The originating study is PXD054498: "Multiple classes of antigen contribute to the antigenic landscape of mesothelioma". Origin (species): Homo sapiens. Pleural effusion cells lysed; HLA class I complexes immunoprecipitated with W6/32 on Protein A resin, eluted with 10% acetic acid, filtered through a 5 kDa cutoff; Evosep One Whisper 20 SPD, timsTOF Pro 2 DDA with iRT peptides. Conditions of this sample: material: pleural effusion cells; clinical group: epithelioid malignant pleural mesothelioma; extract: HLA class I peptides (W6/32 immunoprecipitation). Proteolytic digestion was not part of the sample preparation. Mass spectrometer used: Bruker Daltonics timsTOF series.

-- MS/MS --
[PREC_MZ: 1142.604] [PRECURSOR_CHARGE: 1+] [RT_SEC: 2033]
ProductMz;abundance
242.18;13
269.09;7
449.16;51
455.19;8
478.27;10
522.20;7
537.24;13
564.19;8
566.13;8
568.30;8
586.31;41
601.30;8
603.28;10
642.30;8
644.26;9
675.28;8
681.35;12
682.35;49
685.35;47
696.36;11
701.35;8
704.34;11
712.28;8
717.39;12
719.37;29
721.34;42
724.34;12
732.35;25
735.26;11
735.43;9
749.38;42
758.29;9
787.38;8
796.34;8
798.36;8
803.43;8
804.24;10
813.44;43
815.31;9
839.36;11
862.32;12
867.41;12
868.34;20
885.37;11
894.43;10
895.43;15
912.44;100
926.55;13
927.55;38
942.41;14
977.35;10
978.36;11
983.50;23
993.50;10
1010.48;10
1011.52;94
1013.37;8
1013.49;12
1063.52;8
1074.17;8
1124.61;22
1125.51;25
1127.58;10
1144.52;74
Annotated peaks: 685.35 is y_5, 813.44 is y_6, 926.55 is y_7, 586.31 is b_5, 749.38 is b_6, 912.44 is b_7, 1011.52 is b_8, 568.30 is b_5-H2O, 732.35 is b_6-NH3, 894.43 is b_7-H2O, 895.43 is b_7-NH3, 993.50 is b_8-H2O, 983.50 is a_8, 1124.61 is p-H2O, 455.19 is int(QYY)
ID: DTIKQYYVL
How sure: 0.99
Modified residues: none
Theoretical neutral mass: 1141.6019 Da
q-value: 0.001
Order not fixed by the main ion series: D1-T2